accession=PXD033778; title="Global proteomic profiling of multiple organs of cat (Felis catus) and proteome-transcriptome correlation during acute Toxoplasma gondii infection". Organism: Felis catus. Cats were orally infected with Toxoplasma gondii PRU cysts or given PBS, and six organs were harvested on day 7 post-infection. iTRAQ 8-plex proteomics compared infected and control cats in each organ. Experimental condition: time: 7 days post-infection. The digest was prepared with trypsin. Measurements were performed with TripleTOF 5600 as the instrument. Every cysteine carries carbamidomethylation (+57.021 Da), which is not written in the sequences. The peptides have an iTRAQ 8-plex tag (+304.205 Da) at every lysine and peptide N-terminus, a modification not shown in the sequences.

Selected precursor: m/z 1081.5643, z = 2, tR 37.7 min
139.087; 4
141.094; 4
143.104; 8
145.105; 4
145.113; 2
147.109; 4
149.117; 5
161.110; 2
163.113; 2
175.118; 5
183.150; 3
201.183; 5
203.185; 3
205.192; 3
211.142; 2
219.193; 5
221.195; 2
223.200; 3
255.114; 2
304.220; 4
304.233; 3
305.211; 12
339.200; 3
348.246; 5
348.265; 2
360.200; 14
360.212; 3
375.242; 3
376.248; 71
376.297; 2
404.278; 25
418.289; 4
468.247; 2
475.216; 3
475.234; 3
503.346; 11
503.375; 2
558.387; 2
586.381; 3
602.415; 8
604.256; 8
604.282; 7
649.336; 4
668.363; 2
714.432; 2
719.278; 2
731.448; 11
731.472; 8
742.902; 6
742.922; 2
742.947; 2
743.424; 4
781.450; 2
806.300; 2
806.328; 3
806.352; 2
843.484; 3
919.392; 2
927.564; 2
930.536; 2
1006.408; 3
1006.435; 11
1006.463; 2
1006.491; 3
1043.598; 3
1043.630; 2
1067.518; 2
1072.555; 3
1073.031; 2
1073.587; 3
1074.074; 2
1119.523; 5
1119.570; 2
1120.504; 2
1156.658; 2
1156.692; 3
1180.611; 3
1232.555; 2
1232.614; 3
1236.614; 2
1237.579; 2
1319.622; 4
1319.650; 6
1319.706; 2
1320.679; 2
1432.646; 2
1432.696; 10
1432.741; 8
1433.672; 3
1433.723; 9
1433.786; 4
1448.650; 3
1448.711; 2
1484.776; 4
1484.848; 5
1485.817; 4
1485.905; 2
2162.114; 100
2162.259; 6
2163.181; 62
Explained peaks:
175.118,y1
305.211,tag ion
339.200,int PIQ
360.200,y3
376.248,b1
468.247,int PIQE
475.234,y4
558.387,a3
586.381,b3
604.256,y5
668.363,int PIQESL
714.432,b4
806.328,y7
843.484,b5
930.536,b6
1006.435,y9
1043.598,b7
1072.555,parent-H2O²⁺
1119.523,y10
1156.692,b8
1232.614,y11
1319.650,y12
1448.711,y13
2162.114,parent
Best hit: APIQESLISLSDEDANR [99%]
PTMs: only the fixed ones
Formula: C84[13C]7H152N25[15N]O34
Theoretical neutral mass: 2161.1169 Da
Precursor error: -1.3 ppm
Share of listed intensity explained: 43%
Organism: Felis catus
Precursor neutral mass: 2161.114 Da